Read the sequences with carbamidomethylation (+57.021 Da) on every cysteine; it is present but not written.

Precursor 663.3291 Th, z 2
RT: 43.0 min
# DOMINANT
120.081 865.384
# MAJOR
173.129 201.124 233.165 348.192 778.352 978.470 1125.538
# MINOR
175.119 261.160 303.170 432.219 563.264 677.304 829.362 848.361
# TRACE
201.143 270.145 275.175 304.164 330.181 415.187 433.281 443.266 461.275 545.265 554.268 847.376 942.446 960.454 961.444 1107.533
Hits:
1. SLFLSTNMQER (secure)
Chemical formula: C56H92N16O19S
Calculated monoisotopic mass: 1324.6445 Da
Explained intensity: 94%
Bond coverage: 9 of 10
Protein match: Interferon omega-1 (IFNW1, P05000)
Taxon: Homo sapiens
Measured neutral mass: 1324.644 Da
Residues the ladder does not order: S1-L2
Marked peaks: y7 = 865.384; imm F = 120.081; y8 = 978.470; a2 = 173.129; b3 = 348.192; b2 = 201.124; y9 = 1125.538; y6 = 778.352; int(LF-28) = 233.165; y5 = 677.304; int(LF) = 261.160; y4 = 563.264; y3 = 432.219; y1 = 175.119; y7-17 = 848.361; y7-18 = 847.376; y2 = 304.164; b3-18 = 330.181; y9-18^2 = 554.268; y8-18 = 960.454; b4 = 461.275; y8-17 = 961.444; y9-18 = 1107.533; a4 = 433.281; b4-18 = 443.266

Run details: Sample organism: Homo sapiens. Peptides were generated by digestion with trypsin. For these spectra the fragmentation method was HCD.